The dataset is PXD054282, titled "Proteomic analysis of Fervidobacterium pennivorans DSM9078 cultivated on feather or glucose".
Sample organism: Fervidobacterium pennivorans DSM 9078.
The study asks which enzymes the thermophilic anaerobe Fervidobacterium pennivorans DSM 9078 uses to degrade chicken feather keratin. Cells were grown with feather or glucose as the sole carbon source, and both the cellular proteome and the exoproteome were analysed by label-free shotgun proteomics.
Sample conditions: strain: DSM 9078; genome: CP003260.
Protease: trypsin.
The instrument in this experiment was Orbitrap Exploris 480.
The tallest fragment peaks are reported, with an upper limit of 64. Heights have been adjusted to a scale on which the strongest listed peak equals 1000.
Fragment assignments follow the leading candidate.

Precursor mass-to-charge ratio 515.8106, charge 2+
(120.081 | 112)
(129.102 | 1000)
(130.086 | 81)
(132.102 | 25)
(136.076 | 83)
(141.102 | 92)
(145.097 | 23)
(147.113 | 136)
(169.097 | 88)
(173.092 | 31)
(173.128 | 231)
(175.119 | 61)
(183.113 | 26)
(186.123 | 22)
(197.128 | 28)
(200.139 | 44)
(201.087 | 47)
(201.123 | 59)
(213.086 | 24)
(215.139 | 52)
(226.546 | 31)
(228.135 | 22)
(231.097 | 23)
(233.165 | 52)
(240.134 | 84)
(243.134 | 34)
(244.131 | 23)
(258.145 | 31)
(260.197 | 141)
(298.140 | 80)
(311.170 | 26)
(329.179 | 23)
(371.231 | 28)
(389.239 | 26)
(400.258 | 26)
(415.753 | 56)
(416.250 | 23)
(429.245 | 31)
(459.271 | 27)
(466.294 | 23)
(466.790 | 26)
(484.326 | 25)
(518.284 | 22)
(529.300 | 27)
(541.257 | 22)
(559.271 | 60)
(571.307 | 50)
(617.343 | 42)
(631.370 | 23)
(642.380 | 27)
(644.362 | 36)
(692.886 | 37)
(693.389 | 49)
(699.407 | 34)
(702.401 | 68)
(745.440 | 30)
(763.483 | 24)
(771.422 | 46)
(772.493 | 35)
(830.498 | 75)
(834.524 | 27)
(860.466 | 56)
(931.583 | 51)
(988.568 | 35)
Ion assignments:
132.10 y1
173.13 a2
183.11 b2-H2O
201.12 b2
260.20 y2
311.17 internal KAE-H2O
329.18 internal KAE
371.23 y3-H2O
389.24 y3
400.26 b4
415.75 y7(2+)
529.30 b5
631.37 y5
642.38 b6
702.40 y6
771.42 b7
830.50 y7
Call: SLKAELEKI (confidence 99%)
Mods: none
Error: -0.4 ppm
Bonds covered: 7 of 8
Protein: Reverse gyrase (rgy, H9UDK4)
Position in protein: 1138-1146